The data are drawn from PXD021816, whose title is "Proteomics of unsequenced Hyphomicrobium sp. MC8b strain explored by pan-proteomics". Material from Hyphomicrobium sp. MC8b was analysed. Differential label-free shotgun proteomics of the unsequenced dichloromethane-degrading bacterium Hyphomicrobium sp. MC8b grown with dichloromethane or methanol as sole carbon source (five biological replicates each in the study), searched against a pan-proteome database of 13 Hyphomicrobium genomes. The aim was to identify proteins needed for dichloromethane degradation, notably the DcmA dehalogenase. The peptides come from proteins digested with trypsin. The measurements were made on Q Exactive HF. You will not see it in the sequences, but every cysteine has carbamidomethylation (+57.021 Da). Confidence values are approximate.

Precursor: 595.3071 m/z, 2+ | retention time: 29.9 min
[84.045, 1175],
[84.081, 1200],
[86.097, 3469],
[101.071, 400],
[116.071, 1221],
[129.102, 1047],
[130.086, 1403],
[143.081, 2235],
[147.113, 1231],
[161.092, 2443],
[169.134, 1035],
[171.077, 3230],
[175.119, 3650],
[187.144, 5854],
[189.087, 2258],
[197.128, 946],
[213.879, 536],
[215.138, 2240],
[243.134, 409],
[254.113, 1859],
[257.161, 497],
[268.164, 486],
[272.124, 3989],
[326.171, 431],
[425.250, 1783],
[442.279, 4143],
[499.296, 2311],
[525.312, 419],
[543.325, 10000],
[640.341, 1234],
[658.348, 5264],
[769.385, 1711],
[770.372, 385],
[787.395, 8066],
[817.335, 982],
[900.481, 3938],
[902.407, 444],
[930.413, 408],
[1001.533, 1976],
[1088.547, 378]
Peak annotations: 175.119 -> y1 +R; 442.279 -> y4 +PAV; 543.325 -> y5 +T; 658.348 -> y6 +D; 787.395 -> y7 +E; 900.481 -> y8 +L; 1001.533 -> y9 +T; 1088.547 -> y10 +S; 189.087 -> b2 +TS; 257.161 -> y2-NH3; 425.250 -> y4-NH3; 525.312 -> y5-H2O; 640.341 -> y6-H2O; 769.385 -> y7-H2O; 770.372 -> y7-NH3; 171.077 -> b2-H2O; 272.124 -> b3-H2O; 161.092 -> a2; 187.144 -> internal TL-CO; 197.128 -> internal TL-H2O; 215.138 -> internal TL; 243.134 -> internal LE; 268.164 -> internal PAV; 84.045 -> imm. E-H2O; 86.097 -> imm. L/I
Candidate: TSTLEDTPAVR
Reliability: high, 99%
Lower-ranked matches: none found
PTMs: none; Molecular formula: C49H84N14O20; Calculated monoisotopic mass: 1188.5986 Da; Mass error: +0.9 ppm; Share of listed intensity explained: 81%; Backbone bonds with an ion: 8 of 10; Measured neutral mass: 1188.600 Da; Order taken from the database: P8-V10